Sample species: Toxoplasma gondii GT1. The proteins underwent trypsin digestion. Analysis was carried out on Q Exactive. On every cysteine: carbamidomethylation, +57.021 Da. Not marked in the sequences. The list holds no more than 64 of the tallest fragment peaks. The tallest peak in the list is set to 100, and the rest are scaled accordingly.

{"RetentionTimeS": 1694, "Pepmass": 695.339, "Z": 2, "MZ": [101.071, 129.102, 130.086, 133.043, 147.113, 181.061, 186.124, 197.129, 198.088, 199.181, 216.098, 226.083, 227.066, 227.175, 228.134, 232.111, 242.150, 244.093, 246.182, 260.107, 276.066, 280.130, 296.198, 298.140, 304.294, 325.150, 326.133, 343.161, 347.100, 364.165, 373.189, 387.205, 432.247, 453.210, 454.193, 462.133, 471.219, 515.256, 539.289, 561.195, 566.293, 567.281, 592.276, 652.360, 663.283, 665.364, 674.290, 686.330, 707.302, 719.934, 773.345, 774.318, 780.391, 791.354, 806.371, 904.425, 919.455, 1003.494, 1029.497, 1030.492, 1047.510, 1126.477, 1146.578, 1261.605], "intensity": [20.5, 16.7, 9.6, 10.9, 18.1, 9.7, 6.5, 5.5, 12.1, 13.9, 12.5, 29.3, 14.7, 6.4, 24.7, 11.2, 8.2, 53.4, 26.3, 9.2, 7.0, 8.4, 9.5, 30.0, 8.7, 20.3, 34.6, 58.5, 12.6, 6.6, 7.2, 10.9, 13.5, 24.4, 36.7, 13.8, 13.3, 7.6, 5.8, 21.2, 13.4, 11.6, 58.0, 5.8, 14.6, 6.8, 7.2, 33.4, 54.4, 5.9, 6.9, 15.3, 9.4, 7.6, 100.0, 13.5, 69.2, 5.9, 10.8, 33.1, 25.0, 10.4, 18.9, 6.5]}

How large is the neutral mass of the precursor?
The m/z less the proton mass (1.00728), all multiplied by 2, is 1388.663 Da.

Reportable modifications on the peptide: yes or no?
The answer is no.

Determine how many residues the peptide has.
The peptide is 12 residues long.

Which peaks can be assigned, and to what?
- 101.071: a(1)
- 129.102: y(1)-H2O
- 130.086: y(1)-NH3
- 133.043: C(cam) immonium
- 147.113: y(1)
- 216.098: a(2)
- 226.083: b(2)-H2O
- 227.066: b(2)-NH3
- 228.134: internal-VQ
- 242.150: internal-QI
- 244.093: b(2)
- 246.182: y(2)
- 276.066: internal-DC
- 325.150: b(3)-H2O
- 326.133: b(3)-NH3
- 343.161: b(3)
- 347.100: internal-CGE
- 432.247: y(4)
- 453.210: b(4)-H2O
- 454.193: b(4)-NH3
- 471.219: b(4)
- 515.256: y(9)-H2O^2+
- 566.293: b(5)-H2O
- 567.281: b(5)-NH3
- 592.276: y(5)
- 665.364: b(6)-H2O
- 686.330: precursor-H2O^2+
- 707.302: y(6)
- 780.391: b(7)-H2O
- 806.371: y(7)
- 919.455: y(8)
- 1029.497: y(9)-H2O
- 1030.492: y(9)-NH3
- 1047.510: y(9)
- 1126.477: b(10)-H2O
- 1146.578: y(10)
- 1261.605: y(11)

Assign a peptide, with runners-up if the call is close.
QDVQIVDCGEVK - 99%

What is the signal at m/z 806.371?
m/z 806.371 is labelled y(7), which refers to the last 7 residues (VDCGEVK), charge 1+.

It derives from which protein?
peptidylprolyl isomerase (TGGT1_283850, S7UMS7), residues 491 to 502.